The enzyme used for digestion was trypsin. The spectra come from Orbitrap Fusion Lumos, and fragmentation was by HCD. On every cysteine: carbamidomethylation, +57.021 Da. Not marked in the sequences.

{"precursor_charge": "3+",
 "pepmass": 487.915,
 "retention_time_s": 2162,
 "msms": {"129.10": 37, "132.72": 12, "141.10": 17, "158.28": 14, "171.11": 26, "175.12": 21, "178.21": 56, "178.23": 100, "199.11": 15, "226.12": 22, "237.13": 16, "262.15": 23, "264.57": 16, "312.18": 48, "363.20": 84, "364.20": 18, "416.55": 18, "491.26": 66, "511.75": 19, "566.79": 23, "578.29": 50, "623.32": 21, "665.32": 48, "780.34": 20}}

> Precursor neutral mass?
1460.723 Da, which is the difference m/z − 1.00728 multiplied by 3.

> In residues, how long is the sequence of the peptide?
Length: 12 residues.

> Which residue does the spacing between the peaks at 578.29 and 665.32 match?
For a gap of 87.03, the match is serine (S), with residue mass 87.03.

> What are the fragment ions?
175.12 is y1 +R, 262.15 is y2 +S, 363.20 is y3 +T, 491.26 is y4 +Q, 578.29 is y5 +S, 665.32 is y6 +S, 511.75 is y8^2 +K(gg)D, 199.11 is b2 +TP, 237.13 is y4-18^2, 171.11 is a2, 226.12 is int. PQ

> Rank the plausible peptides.
* TPQLK(gg)DSSQTSR	secure